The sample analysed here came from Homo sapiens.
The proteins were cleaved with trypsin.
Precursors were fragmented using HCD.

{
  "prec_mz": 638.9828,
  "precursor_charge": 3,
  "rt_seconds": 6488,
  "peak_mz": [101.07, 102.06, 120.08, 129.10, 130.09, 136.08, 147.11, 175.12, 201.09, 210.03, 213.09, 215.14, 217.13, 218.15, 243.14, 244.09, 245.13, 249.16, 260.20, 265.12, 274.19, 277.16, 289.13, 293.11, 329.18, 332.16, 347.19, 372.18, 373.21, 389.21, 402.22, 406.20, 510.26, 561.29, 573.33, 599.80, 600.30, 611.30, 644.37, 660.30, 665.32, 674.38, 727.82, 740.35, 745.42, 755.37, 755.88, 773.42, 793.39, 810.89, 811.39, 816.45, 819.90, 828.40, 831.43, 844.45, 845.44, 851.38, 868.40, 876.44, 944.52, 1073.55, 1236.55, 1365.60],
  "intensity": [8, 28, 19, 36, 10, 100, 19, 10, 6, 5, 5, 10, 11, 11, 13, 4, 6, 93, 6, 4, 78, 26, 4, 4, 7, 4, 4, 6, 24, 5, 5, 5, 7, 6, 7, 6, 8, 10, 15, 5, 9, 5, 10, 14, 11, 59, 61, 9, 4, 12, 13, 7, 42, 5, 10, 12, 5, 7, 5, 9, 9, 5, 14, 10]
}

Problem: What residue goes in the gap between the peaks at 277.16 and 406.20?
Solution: The gap is 129.04, which matches glutamate (E), residue mass 129.04.

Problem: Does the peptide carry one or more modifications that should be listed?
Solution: None.

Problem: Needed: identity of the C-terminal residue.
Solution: R, arginine.

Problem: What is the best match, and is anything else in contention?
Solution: YIEPVDRDVYFEDVR
Match probability: 0.99

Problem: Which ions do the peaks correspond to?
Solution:
  136.08 immonium Y
  249.16 a2
  274.19 y2
  755.88 y12^2 M+1
  755.37 y12^2
  819.90 y13^2
  102.06 immonium E
  277.16 b2
  120.08 immonium F
  811.39 y13-H2O^2 M+1
  243.14 internal IE
  810.89 y13-H2O^2
  175.12 y1
  215.14 internal IE-CO
  665.32 y5
  876.44 y14^2
  600.30 y9^2 M+1
  599.80 y9^2
  389.21 y3
  406.20 b3
  828.40 y6

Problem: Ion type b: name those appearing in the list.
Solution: b2 and b3.

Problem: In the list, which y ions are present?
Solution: y1, y2, y3, y5, y6, y9, y12, y13 and y14.